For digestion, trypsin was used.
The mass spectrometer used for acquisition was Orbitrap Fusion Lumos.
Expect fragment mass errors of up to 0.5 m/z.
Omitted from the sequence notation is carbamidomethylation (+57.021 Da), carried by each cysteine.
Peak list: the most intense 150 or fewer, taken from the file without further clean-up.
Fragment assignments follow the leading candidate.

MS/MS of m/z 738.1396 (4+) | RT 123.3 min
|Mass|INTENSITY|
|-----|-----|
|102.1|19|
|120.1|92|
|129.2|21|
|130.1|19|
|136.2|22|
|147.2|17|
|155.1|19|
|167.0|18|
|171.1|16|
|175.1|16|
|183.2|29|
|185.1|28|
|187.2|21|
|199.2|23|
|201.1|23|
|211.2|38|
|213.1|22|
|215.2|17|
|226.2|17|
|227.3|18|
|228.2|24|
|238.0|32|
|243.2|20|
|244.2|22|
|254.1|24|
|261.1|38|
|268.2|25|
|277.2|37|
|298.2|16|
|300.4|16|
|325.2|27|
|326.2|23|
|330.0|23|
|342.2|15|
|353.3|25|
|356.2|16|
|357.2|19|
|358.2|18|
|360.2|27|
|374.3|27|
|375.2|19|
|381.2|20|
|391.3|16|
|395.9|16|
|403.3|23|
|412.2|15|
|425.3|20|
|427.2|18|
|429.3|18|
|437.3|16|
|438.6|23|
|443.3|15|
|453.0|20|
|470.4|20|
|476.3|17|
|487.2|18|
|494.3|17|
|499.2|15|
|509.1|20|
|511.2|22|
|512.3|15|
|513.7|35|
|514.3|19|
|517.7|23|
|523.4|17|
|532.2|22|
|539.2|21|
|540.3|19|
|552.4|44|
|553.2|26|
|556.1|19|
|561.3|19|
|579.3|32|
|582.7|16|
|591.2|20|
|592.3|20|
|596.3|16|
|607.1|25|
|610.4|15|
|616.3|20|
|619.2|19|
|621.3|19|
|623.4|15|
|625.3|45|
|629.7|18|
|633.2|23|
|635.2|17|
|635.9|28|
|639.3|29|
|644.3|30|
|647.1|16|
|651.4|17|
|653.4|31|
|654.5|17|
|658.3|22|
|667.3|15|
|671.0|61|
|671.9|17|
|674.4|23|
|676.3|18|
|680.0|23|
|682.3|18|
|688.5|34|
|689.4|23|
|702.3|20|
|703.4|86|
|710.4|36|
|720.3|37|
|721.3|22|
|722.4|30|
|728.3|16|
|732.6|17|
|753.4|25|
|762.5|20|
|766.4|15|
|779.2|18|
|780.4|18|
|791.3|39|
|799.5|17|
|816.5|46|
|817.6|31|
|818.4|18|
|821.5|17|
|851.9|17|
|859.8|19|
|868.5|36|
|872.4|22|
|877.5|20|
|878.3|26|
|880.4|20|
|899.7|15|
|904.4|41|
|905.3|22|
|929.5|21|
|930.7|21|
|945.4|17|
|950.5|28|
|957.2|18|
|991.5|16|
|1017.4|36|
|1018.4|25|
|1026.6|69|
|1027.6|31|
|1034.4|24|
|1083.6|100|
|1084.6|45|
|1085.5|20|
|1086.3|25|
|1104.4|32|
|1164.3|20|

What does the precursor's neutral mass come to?
2948.529 Da, which is the difference m/z − 1.00728 multiplied by 4.

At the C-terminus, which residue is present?
Lysine [K].

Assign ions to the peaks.
261.1 [y2], 374.3 [y3], 487.2 [y4], 616.3 [y5], 703.4 [y6], 816.5 [y7], 929.5 [y8], 1026.6 [y9], 1083.6 [y10], 1034.4 [b9], 653.4 [b12²⁺], 762.5 [b14²⁺], 877.5 [b16²⁺], 356.2 [y3-H2O], 357.2 [y3-NH3], 676.3 [b6-NH3], 904.4 [b8-NH3], 1017.4 [b9-NH3], 868.5 [b16-H2O²⁺], 120.1 [immonium F], 817.6 [y7 M+1], 905.3 [b8-NH3 M+1], 1018.4 [b9-NH3 M+1], 1027.6 [y9 M+1], 1084.6 [y10 M+1]

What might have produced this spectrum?
QPCAHVDIISPSAFETIGPIISELINK
Reliability: 0.99